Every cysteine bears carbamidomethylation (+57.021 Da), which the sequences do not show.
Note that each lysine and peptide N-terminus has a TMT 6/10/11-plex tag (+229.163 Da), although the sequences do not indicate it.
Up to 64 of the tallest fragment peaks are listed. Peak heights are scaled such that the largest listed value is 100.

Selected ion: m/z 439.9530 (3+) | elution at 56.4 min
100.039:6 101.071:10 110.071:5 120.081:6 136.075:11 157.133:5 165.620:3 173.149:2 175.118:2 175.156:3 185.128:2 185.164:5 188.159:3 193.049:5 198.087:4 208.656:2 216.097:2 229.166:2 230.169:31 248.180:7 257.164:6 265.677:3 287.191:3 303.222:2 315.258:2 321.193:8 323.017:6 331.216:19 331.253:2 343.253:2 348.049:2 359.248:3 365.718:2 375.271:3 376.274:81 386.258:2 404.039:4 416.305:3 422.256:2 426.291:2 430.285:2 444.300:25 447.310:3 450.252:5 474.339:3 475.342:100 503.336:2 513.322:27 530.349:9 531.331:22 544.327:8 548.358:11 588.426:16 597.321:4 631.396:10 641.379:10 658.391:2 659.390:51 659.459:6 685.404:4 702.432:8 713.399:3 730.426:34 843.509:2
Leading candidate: TLSQAIVK
Confidence in the match: 99%
Modified residues: only the fixed ones | Chemical formula: C54[13C]8H110N12[15N]2O16 | Calculated monoisotopic mass: 1316.8433 Da | Bonds covered: 7 of 7 | Protein match: U2 snRNP-associated SURP motif-containing protein (U2surp, Q6NV83) | Measured neutral mass: 1316.837 Da | Order not shown by the fragments: none
Interpreted peaks:
- 101.07: Imm-Q
- 157.13: AI-CO internal
- 185.13: AI internal
- 198.09: SQ-H2O internal
- 216.10: SQ internal
- 230.17: intact tag
- 303.22: a1
- 331.22: b1
- 359.25: y1-NH3
- 376.27: y1
- 416.31: a2
- 426.29: b2-H2O
- 444.30: b2
- 475.34: y2
- 503.34: a3
- 513.32: b3-H2O
- 531.33: b3
- 588.43: y3
- 631.40: a4
- 641.38: b4-H2O
- 659.39: b4
- 659.46: y4
- 702.43: a5
- 713.40: b5-NH3
- 730.43: b5
- 843.51: b6

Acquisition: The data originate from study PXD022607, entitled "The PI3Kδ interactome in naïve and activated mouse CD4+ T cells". Sample from Mus musculus. Experimental condition: material: CD4+ T cell blasts; extract: streptavidin affinity purification; mixed: p110δ-AviTag vs control pull-down, unstimulated vs TCR-stimulated. enzyme=trypsin. These are HCD spectra acquired on Q Exactive Plus.